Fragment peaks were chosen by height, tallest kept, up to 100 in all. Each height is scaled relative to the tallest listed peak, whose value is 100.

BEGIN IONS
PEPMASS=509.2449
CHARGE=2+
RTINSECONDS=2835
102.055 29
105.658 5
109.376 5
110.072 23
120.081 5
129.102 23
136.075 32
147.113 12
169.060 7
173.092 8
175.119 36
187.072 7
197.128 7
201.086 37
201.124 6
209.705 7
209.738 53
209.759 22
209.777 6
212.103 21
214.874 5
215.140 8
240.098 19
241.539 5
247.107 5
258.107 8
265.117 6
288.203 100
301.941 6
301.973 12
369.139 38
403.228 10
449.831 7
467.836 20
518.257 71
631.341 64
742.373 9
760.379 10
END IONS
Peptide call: EGAEIDDIR, 99%
Modifications: none | Cleavages seen: 7 of 8
Labelled peaks: a1 (102.06), b2-18 (169.06), internal AE-28 (173.09), y1 (175.12), b2 (187.07), internal AE (201.09), b3-18 (240.10), b3 (258.11), y2 (288.20), b4-18 (369.14), y3 (403.23), y4 (518.26), y5 (631.34), y6-18 (742.37), y6 (760.38)

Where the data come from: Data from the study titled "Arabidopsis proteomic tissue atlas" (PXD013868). Organism(s): Arabidopsis thaliana. Proteolysis: trypsin. Instrument and fragmentation method: Q Exactive HF, HCD.